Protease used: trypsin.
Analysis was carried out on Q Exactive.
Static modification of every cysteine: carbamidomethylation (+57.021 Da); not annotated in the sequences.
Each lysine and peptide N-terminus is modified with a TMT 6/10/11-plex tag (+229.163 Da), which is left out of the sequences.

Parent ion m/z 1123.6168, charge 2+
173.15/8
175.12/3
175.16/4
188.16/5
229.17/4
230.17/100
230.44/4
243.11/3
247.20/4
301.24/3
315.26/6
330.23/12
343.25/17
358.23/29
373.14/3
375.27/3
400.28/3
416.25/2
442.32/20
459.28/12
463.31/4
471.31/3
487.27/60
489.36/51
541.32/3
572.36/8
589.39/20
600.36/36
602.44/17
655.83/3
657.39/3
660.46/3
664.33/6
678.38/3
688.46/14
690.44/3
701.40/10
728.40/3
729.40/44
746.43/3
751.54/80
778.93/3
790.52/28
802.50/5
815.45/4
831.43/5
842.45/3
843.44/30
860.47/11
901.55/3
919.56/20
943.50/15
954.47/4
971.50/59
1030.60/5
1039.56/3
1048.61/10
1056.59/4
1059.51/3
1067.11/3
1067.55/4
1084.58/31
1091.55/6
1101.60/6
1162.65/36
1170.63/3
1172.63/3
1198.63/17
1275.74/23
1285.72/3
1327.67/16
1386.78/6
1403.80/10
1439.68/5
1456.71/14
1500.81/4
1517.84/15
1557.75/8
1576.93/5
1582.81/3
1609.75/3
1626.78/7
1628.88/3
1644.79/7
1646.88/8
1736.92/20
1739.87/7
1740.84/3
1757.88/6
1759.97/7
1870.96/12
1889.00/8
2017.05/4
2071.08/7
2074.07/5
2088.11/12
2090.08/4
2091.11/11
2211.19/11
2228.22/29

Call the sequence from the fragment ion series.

With a charge of 2+, the precursor at m/z 1123.6168 amounts to 2245.219 Da as a neutral molecule.

y ladder as read from the C-terminus, with water plus a proton (19.018) as the base:
y2 489.36: +470.34 = maybe K(+229.16) + L/I; order not shown
y3 602.44: +113.08 = L/I
y5 790.52: +188.08 = maybe G + M, or S + T; order not shown
y6 919.56: +129.04 = E
y7 1048.61: +129.05 = E
y8 1162.65: +114.04 = N
y9 1275.74: +113.09 = L/I
y10 1403.80: +128.06 = Q
y11 1517.84: +114.04 = N
y12 1646.88: +129.04 = E
y13 1759.97: +113.09 = L/I
y14 1889.00: +129.03 = E
Remaining mass between the last y ion and MH+: 357.23 = Q with the terminal +229.16

b series, reading in from the N-terminus, initial value a proton (1.007):
b1 358.23: +357.22 = Q with the terminal +229.16
b2 487.27: +129.04 = E
b3 600.36: +113.09 = L/I
b4 729.40: +129.04 = E
b5 843.44: +114.04 = N
b6 971.50: +128.06 = Q
b7 1084.58: +113.08 = L/I
b8 1198.63: +114.05 = N
b9 1327.67: +129.04 = E
b10 1456.71: +129.04 = E
b11 1557.75: +101.04 = T
b12 1644.79: +87.04 = S
b13 1757.88: +113.09 = L/I
b14 1870.96: +113.08 = L/I
Delta (MH+ - H2O - last b): 357.26 = K(+229.16)

Calculated mass 2245.221 Da; matched peptide QELENQINEETSILK. Telling L from I takes more than these masses.

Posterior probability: 99%
Peak identities:
m/z 230.17: whole tag
m/z 487.27: b2
m/z 971.50: b6
m/z 489.36: y2
m/z 729.40: b4
m/z 600.36: b3
m/z 1162.65: y8
m/z 1084.58: b7
m/z 843.44: b5
m/z 358.23: b1
m/z 790.52: y5
m/z 1275.74: y9
m/z 919.56: y6
m/z 1198.63: b8
m/z 602.44: y3
m/z 1327.67: b9
m/z 1517.84: y11
m/z 943.50: a6
m/z 1456.71: b10
m/z 1870.96: b14
m/z 459.28: a2
m/z 330.23: a1
m/z 701.40: a4
m/z 1048.61: y7
m/z 1403.80: y10
m/z 1646.88: y12
m/z 1889.00: y14
m/z 572.36: a3
m/z 1557.75: b11
m/z 1626.78: b12-H2O
m/z 1644.79: b12
m/z 1759.97: y13
m/z 1739.87: b13-H2O
m/z 1386.78: y10-NH3
m/z 1757.88: b13
m/z 1030.60: y7-H2O
m/z 1439.68: b10-NH3
m/z 954.47: b6-NH3
m/z 1500.81: y11-NH3
m/z 815.45: a5
m/z 1056.59: a7
m/z 1067.55: b7-NH3
m/z 1740.84: b13-NH3
m/z 901.55: y6-H2O
m/z 373.14: internal-NEE
m/z 243.11: internal-NQ
m/z 1170.63: a8
m/z 1628.88: y12-H2O